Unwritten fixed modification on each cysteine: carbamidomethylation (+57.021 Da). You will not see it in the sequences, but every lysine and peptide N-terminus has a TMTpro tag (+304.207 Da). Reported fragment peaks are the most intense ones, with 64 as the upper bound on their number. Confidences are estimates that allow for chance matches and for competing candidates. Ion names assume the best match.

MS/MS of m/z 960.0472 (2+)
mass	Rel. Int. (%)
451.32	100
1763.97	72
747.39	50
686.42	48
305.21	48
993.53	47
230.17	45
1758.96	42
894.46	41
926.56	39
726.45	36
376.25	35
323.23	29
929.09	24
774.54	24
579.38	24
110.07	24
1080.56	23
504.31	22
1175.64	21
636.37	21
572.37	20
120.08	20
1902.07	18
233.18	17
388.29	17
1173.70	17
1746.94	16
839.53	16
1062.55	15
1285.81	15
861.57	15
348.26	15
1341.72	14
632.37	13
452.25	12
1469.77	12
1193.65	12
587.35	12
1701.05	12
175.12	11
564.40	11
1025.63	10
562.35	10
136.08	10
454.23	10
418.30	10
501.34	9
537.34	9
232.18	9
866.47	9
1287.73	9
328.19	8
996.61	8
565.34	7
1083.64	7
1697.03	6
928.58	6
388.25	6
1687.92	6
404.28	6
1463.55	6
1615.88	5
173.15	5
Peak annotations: 451.32 -> y(1) +K | 579.38 -> y(2) +Q | 726.45 -> y(3) +F | 839.53 -> y(4) +L | 926.56 -> y(5) +S | 1025.63 -> y(6) +V | 1287.73 -> y(8) +DF | 376.25 -> b(1) +A | 504.31 -> b(2) +Q | 632.37 -> b(3) +Q | 747.39 -> b(4) +D | 894.46 -> b(5) +F | 993.53 -> b(6) +V | 1080.56 -> b(7) +S | 1193.65 -> b(8) +L | 562.35 -> y(2)-NH3 | 1062.55 -> b(7)-H2O | 1175.64 -> b(8)-H2O | 348.26 -> a(1) | 866.47 -> a(5) | 120.08 -> Imm-F | 305.21 -> whole tag
Suggested sequence: AQQDFVSLFQK
Assignment confidence: confident
Elemental formula: C76[13C]14H141N17[15N]4O24; Monoisotopic mass: 1918.0809 Da; Precursor error: -0.6 ppm; Intensity explained: 47%; Bond coverage: 10 of 10; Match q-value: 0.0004; From protein: E3 ubiquitin-protein ligase (DTX3L, A0A9F2RCH3); Neutral mass: 1918.080 Da; Residues whose order the peaks leave open: none

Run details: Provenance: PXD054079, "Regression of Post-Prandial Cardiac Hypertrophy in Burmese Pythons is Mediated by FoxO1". organism=Python bivittatus. Recorded for this sample: material: heart ventricle tissue; mixed: pooled feeding timepoints (TMT multiplex). Protease: trypsin. Spectra from Q Exactive HF-X. Multiply charged fragments may be listed at their singly charged m/z, since the data were charge-deconvoluted.